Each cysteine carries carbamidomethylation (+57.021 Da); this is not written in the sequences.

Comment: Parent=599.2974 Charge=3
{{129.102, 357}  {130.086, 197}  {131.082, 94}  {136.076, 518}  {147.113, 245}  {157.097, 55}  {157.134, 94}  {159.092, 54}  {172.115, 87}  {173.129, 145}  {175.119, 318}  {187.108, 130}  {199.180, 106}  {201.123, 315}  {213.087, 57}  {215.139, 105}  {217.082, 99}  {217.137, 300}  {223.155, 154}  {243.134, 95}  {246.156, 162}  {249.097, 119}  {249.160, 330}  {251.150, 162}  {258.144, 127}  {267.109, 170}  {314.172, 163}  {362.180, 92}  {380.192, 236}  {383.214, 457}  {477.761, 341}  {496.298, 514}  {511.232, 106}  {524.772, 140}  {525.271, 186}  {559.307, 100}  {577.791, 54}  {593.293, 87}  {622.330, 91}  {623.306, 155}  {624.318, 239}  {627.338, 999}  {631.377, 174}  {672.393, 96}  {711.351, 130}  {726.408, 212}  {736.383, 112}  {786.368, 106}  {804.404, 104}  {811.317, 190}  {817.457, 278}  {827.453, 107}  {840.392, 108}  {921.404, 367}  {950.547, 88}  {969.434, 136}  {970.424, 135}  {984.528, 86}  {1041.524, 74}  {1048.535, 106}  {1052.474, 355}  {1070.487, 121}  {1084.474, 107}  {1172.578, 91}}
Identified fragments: 175.119 is y1, 246.156 is y2, 383.214 is y3, 496.298 is y4, 627.338 is y5, 314.172 is y5 2+, 726.408 is y6, 827.453 is y7, 1172.578 is y10, 511.232 is b4, 624.318 is b5, 711.351 is b6, 840.392 is b7, 969.434 is b8, 1070.487 is b9, 577.791 is y10-H2O 2+, 1052.474 is b9-H2O, 217.137 is a2, 593.293 is parent-H2O 3+, 362.180 is internal LEH-H2O, 380.192 is internal LEH
Leading candidate: MLEHLSEETVMLHAR
Confidence in the match: 0.99
Precursor mass error: -3.0 ppm; Backbone bonds with an ion: 11 of 14; Organism: Homo sapiens; Observed mass: 1794.870 Da

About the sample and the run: Organism of origin: Homo sapiens. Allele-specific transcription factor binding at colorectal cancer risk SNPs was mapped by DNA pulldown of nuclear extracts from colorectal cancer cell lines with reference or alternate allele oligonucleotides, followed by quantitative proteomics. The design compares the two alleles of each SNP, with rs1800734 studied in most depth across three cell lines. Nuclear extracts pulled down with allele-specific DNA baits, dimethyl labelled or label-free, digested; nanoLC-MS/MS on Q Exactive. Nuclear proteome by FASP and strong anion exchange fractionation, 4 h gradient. The method of fragmentation was HCD.